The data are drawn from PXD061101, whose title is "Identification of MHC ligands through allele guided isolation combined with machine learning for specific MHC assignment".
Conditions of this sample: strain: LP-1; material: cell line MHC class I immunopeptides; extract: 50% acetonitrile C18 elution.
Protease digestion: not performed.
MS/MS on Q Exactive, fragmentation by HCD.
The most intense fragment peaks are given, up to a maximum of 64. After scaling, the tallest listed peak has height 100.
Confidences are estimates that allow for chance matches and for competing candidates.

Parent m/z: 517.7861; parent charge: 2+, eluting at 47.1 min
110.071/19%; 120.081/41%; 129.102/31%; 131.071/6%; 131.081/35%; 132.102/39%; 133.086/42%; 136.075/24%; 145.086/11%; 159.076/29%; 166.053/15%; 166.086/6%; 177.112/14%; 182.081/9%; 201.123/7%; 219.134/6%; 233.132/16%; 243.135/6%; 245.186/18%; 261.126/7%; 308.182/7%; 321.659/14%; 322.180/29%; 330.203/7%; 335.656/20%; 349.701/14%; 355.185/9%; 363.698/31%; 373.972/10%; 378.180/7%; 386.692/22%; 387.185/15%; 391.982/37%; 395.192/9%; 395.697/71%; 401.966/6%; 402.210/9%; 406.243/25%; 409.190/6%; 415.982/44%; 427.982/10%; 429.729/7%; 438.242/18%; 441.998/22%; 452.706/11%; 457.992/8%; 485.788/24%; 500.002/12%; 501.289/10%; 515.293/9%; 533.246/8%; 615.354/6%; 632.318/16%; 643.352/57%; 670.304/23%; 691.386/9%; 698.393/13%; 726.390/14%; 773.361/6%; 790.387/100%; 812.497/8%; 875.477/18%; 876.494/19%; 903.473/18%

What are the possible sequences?
SASRLQM(+15.99)IL
Confidence: almost certain, 99%

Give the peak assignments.
132.102 is y1+ | 245.186 is y2+ | 876.494 is y7+ | 159.076 is b2+ | 402.210 is b4+ | 515.293 is b5+ | 643.352 is b6+ | 322.180 is b6++ | 790.387 is b7+ | 395.697 is b7++ | 903.473 is b8+ | 812.497 is y7-CH4SO+ | 726.390 is b7-CH4SO+ | 773.361 is b7-NH3+ | 386.692 is b7-H2O++ | 387.185 is b7-NH3++ | 131.081 is a2+ | 615.354 is a6+ | 875.477 is a8+ | 485.788 is precursor-CH4SO++

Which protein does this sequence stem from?
tRNA (32-2'-O)-methyltransferase regulator THADA (THADA, Q6YHU6), residues 984 to 992.

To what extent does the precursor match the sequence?
Calculated m/z 517.7868 implies an error of -1.3 ppm.